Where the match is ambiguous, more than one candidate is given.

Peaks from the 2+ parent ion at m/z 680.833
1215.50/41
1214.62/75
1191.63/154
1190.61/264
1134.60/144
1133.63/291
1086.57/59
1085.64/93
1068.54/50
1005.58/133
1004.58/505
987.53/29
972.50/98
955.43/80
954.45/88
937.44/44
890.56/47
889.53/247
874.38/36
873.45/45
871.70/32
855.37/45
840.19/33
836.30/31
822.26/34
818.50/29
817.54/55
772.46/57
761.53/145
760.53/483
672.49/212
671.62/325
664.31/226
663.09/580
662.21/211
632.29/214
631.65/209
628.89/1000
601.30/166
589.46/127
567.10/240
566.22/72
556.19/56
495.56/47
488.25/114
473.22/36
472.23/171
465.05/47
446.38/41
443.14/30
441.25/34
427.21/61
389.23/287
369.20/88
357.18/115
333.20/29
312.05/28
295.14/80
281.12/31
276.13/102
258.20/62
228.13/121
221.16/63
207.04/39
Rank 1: [+57.0215]-LGEDEGNTVLEK
Assignment confidence: 85%
Modifications: carbamidomethylation on the N-terminus | Elemental formula: C56H93N15O24 | Matched intensity: 54% | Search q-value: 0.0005 | Species: Saccharomyces cerevisiae
Interpreted peaks:
1215.50/41 = b11 M+1
1214.62/75 = b11
1191.63/154 = y11 M+1
1190.61/264 = y11
1134.60/144 = y10 M+1
1133.63/291 = y10
1086.57/59 = b10 M+1
1085.64/93 = b10
1068.54/50 = b10-17
1005.58/133 = y9 M+1
1004.58/505 = y9
987.53/29 = y9-17
972.50/98 = b9
955.43/80 = ?
954.45/88 = b9-18
937.44/44 = ?
890.56/47 = y8 M+1
889.53/247 = y8
874.38/36 = ?
873.45/45 = b8
871.70/32 = ?
855.37/45 = b8-18
840.19/33 = ?
836.30/31 = ?
822.26/34 = ?
818.50/29 = ?
817.54/55 = ?
772.46/57 = b7
761.53/145 = y7 M+1
760.53/483 = y7
672.49/212 = ?
671.62/325 = precursor-18^2
664.31/226 = ?
663.09/580 = ?
662.21/211 = ?
632.29/214 = ?
631.65/209 = ?
628.89/1000 = ?
601.30/166 = b5
589.46/127 = y5
567.10/240 = ?
566.22/72 = ?
556.19/56 = ?
495.56/47 = ?
488.25/114 = y4
473.22/36 = b4 M+1
472.23/171 = b4
465.05/47 = ?
446.38/41 = ?
443.14/30 = ?
441.25/34 = ?
427.21/61 = ?
389.23/287 = y3
369.20/88 = ?
357.18/115 = b3
333.20/29 = ?
312.05/28 = ?
295.14/80 = ?
281.12/31 = ?
276.13/102 = y2
258.20/62 = y2-18
228.13/121 = b2
221.16/63 = ?
207.04/39 = ?

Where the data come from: Material from Saccharomyces cerevisiae was analysed. Conditions of this sample: material: Snf2-GFP affinity purification; extract: GFP nanobody pull-down, in-gel trypsin digest. Proteolysis was carried out with trypsin. These spectra were measured on Orbitrap Fusion. The fragment scans are low resolution (about ±0.5 m/z).